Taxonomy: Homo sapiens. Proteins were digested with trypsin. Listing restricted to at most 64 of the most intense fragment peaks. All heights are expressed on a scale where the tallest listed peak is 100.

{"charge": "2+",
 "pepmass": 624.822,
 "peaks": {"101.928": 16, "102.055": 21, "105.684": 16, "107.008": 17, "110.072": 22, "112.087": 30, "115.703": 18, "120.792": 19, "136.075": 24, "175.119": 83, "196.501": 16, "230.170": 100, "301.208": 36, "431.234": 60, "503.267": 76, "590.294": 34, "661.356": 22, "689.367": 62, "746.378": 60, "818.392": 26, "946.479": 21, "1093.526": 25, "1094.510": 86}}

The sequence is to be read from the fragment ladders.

Since the precursor at m/z 624.822 has charge 2+, its neutral mass is 1247.629 Da.

y series from the C-terminal end, starting value H2O + H+ (19.018):
y1 175.119: +156.101 = R
y 431.234: +256.115 = perhaps Q + Q
y 746.378: +315.144 = an unread stretch
Delta (MH+ - last y): 502.26 = a gap that could be C(+57.02) + L/I, or S + W, after taking off the terminal +229.16

For the b series, read from the N-terminus and start from a proton (1.007):
b1 301.208: +300.201 = A with the terminal +229.16
b3 503.267: +202.059 = a gap that could be A + M, or D + S
b4 590.294: +87.027 = S
b5 689.367: +99.073 = V
b 946.479: +257.112 = a gap that could be A + W, or E + Q
How far from the last b ion to MH+ minus water? 284.15 = a gap that could be F + H, or Q + R

Between the cleavages of b 689.367 and y 431.234, by the precursor mass: 129.04 = E
Between the cleavages of b 946.479 and y 431.234, by the precursor mass: 128.07 = a gap that could be Q, or A + G
Between the cleavages of b 946.479 and y 175.119, by the precursor mass: 128.05 = Q

These singly charged ions give only part of the sequence: (+229.16)-A[202.059 Da]SVE[128.07 Da]QR.

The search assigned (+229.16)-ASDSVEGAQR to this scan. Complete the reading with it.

The gap of 202.059 is SD, calculated 202.059.
The gap of 128.07 is GA, calculated 128.059.
The peptide's calculated mass is 1247.631 Da.

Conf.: almost certain
Fragment ions:
230.170 tag ion
175.119 y1
503.267 b3
689.367 b5
746.378 y7
431.234 y4
301.208 b1
590.294 b4
112.087 imm(R-NH3)
946.479 b8
102.055 imm(E)